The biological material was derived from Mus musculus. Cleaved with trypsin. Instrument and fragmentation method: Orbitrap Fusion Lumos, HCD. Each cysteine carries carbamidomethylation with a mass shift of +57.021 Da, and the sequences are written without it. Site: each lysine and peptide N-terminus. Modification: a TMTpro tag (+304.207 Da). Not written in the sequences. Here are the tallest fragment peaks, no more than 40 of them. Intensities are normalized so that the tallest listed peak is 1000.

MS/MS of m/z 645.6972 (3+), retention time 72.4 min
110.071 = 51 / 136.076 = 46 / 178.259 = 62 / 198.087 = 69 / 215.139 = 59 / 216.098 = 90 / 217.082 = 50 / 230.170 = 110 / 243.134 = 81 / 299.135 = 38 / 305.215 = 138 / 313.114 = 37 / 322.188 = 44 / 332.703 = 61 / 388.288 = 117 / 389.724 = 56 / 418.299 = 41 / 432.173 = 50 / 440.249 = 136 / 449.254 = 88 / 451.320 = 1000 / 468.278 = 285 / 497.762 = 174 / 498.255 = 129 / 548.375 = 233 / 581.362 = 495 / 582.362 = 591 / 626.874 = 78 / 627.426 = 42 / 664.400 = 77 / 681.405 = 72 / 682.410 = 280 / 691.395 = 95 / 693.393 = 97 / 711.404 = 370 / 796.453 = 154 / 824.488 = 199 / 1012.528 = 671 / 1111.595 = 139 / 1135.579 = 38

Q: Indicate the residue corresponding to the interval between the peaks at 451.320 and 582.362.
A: The gap comes to 131.042. The residue that fits is methionine (M), residue mass 131.040.

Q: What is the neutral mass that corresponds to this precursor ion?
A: 1934.070 Da, the result of (m/z minus 1.00728) times 3.

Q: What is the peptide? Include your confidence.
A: {"YITNTDVLEMK": 0.99}

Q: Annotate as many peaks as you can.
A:
y1	451.320
y2	582.362
y3	711.404
y4	824.488
b1	468.278
b2	581.362
b3	682.410
b4	796.453
b6	1012.528
b7	1111.595
y3-H2O	693.393
b3-H2O	664.400
TN-H2O internal	198.087
IT internal	215.139
TN internal	216.098
TD internal	217.082
LE internal	243.134
TNTD internal	432.173
Y immonium	136.076
whole tag	305.215